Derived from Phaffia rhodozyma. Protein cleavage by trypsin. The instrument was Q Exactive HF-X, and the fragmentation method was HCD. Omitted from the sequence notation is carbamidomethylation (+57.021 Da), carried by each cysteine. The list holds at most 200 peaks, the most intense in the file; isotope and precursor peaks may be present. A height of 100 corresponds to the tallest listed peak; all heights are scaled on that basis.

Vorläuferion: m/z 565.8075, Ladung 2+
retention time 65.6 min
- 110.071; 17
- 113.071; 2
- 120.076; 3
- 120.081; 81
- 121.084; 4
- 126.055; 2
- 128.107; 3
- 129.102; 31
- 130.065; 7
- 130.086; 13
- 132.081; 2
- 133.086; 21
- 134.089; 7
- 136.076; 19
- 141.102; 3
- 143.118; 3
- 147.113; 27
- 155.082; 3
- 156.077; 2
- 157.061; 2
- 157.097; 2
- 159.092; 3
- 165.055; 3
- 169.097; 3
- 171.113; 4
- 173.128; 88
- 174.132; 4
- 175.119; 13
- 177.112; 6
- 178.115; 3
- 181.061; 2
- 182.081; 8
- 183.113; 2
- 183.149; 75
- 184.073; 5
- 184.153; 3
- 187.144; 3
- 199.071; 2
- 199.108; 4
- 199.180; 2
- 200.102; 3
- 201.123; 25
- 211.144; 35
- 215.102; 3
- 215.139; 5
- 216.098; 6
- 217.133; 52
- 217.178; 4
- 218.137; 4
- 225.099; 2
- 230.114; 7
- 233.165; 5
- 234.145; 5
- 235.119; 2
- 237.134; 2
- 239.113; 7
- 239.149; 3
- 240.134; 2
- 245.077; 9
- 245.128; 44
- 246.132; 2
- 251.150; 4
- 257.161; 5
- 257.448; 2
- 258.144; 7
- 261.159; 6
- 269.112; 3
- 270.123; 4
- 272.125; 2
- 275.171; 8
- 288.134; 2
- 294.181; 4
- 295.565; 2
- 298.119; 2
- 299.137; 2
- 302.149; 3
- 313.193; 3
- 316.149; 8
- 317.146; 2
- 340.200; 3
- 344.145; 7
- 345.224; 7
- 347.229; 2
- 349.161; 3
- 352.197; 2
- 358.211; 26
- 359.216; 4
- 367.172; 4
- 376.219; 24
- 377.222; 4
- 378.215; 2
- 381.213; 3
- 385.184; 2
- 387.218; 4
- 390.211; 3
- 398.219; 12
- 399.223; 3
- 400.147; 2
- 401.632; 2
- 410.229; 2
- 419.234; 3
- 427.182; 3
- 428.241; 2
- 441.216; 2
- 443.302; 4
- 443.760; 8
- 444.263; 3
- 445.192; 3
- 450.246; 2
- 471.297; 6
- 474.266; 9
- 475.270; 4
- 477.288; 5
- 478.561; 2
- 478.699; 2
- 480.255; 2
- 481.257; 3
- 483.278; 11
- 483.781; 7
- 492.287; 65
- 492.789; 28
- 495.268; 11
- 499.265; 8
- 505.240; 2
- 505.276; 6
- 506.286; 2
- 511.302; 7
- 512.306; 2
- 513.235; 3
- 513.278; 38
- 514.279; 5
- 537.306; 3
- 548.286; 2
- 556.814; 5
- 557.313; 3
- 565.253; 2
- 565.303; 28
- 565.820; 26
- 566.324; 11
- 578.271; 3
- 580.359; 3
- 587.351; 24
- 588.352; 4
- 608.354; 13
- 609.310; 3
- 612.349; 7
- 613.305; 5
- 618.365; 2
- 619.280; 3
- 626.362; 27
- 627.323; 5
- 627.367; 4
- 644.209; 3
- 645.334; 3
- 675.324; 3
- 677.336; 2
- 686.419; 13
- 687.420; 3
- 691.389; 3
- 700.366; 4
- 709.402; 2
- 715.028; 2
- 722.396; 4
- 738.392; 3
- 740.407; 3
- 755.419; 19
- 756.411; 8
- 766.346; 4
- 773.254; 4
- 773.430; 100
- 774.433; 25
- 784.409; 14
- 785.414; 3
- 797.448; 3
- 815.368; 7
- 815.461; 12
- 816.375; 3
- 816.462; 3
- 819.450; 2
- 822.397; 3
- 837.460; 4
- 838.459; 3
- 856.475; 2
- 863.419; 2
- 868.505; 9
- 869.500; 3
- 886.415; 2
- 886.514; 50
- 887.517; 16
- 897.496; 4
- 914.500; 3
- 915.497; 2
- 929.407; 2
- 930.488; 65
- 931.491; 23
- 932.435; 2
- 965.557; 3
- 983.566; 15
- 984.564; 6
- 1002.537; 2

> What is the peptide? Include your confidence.
TVDEVIEAVR
Reliability: very high

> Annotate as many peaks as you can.
173.128 -> a2; 930.488 -> y8; 201.123 -> b2; 587.351 -> y5; 931.491 -> y8 13C; 686.419 -> y6; 175.119 -> y1; 815.461 -> y7; 474.266 -> y4; 316.149 -> b3; 345.224 -> y3; 257.161 -> y2-NH3; 294.181 -> y5++; 475.270 -> y4 13C; 174.132 -> a2 13C; 588.352 -> y5 13C; 687.420 -> y6 13C; 816.462 -> y7 13C; 445.192 -> b4; 427.182 -> b4-H2O; 797.448 -> y7-H2O; 183.113 -> b2-H2O
Another precursor seems to contribute: FPIFIHTQK/2 at m/z 565.82, with 147.113 -> y1; 245.128 -> b2; 275.171 -> y2; 358.211 -> b3; 376.219 -> y3; 513.278 -> y4; 618.365 -> b5; 626.362 -> y5; 755.419 -> b6; 773.430 -> y6; 856.475 -> b7; 886.514 -> y7; 983.566 -> y8